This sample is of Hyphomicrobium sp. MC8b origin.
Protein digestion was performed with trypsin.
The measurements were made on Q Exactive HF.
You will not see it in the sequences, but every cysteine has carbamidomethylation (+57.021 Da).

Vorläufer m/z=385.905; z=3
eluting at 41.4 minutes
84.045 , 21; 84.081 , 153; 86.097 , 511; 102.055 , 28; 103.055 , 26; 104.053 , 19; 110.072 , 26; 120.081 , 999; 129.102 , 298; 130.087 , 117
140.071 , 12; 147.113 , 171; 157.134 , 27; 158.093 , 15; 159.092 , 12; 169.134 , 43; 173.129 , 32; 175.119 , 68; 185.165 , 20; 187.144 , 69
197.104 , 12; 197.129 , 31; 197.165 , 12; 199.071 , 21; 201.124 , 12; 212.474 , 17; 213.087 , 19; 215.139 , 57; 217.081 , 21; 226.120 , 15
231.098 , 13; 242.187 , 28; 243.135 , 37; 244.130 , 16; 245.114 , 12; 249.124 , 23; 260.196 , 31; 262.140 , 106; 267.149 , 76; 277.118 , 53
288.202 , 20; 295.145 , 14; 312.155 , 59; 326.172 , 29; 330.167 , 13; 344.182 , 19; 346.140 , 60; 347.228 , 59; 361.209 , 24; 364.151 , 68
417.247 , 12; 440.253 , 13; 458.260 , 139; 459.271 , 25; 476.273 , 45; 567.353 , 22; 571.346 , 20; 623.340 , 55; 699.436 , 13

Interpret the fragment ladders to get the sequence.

Precursor: m/z 385.905; charge: 3+; neutral mass: 1154.693 Da.

Starting from water plus a proton (19.018), the y series reads from the C-terminus:
y1 147.113: +128.095 = K
y2 262.140: +115.027 = D
y3 361.209: +99.069 = V
y4 458.260: +97.051 = P
y5 571.346: +113.086 = L/I
y6 699.436: +128.090 = K
The last y ion falls 456.26 short of MH+, which corresponds to unidentified residues

b ladder, read from the N-terminal end, beginning with a proton (1.007):
b2 243.135: +242.128 = possibly E + L/I, or K + N
b3 344.182: +101.047 = T

Given the precursor mass, the b ion at 344.182 and the y ion at 699.436 break bonds that are 113.09 apart: L/I

These steps get as far as (242.128 Da)TLKLPVDK, leaving the gaps open. L is written for L/I.

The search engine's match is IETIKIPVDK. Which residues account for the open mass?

242.128 = IE (calculated 242.127)
Peptide mass: 1154.691 Da (calculated).

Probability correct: 99%
Fragment matches:
- E-H2O immonium, 84.045
- K-NH3 immonium, 84.081
- L/I immonium, 86.097
- E immonium, 102.055
- y1-H2O, 129.102
- y1-NH3, 130.087
- y1, 147.113
- a2, 215.139
- b2, 243.135
- y2-H2O, 244.130
- y2-NH3, 245.114
- y2, 262.140
- internal PVD, 312.155
- b3-H2O, 326.172
- b3, 344.182
- y3, 361.209
- y4-H2O, 440.253
- y4, 458.260
- b5-H2O, 567.353
- y5, 571.346
- y6, 699.436